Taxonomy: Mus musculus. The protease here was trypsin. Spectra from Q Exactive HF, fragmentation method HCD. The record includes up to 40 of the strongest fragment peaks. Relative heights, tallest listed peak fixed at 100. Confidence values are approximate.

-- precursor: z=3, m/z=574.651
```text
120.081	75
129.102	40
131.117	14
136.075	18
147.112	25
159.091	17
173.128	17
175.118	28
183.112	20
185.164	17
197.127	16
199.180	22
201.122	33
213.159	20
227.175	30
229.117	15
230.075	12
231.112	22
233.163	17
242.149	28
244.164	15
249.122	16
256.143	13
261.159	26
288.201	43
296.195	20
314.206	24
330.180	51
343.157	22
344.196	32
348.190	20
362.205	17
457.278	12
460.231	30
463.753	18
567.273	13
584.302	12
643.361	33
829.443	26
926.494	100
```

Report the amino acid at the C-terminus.
Lysine (K).

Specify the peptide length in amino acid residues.
14 residues in total.

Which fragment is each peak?
| m/z | ion |
|---|---|
| 147.112 | y1 |
| 244.164 | y2 |
| 643.361 | y5 |
| 829.443 | y6 |
| 926.494 | y7 |
| 463.753 | y7^2 |
| 229.117 | b2 |
| 343.157 | b3 |
| 584.302 | b5 |
| 129.102 | y1-H2O |
| 567.273 | b5-NH3 |
| 201.122 | a2 |
| 159.091 | immonium W |

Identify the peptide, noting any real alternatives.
{"LDNLQLVPWGWRPK": "very strong"}

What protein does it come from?
Zinc finger MYND domain-containing protein 19 (Zmynd19, Q9CQG3), residues 98 to 111.